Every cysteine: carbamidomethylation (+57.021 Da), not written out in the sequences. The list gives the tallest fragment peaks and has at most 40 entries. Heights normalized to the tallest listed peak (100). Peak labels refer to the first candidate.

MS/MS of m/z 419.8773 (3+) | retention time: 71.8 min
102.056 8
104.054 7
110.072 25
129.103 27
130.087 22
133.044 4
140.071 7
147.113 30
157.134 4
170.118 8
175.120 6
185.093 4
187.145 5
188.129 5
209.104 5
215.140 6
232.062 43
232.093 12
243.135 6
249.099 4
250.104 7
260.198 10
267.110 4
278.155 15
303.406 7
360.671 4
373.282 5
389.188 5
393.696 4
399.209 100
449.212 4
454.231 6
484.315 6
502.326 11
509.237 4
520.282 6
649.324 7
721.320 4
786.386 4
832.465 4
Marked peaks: y(1) = 147.113 | y(2) = 278.155 | y(4) = 520.282 | y(5) = 649.324 | y(6) = 786.386 | y(6)(2+) = 393.696 | y(1)-18 = 129.103 | y(1)-17 = 130.087 | y(3)-18 = 389.188 | y(7)-18(2+) = 449.212 | b(4)-18 = 454.231 | b(6)-17 = 721.320 | b(6)-18(2+) = 360.671 | IEHE internal = 509.237 | Imm-E = 102.056 | Imm-M = 104.054 | Imm-H = 110.072
Plausible peptides:
* QTIEHEIEMK, 0.99
Modifications: none
Chemical formula: C53H88N14O19S
Precursor mass error: +2.4 ppm
Explained intensity: 40%
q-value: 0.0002
From protein: ATPase family AAA domain-containing protein 3A homolog (bor, Q9VEX6)
Location: 178-187
Taxon: Drosophila melanogaster
Order not shown by the fragments: Q1-E4, I7-E8

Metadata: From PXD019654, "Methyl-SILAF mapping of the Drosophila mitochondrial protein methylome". Sample: Drosophila melanogaster. Larvae grown on holidic food with light or isotope-labelled serine; total larval proteins reduced, alkylated, trypsin-digested, desalted on C18; LC-MS/MS on Q Exactive HF. Digested with trypsin. The data were collected using HCD fragmentation.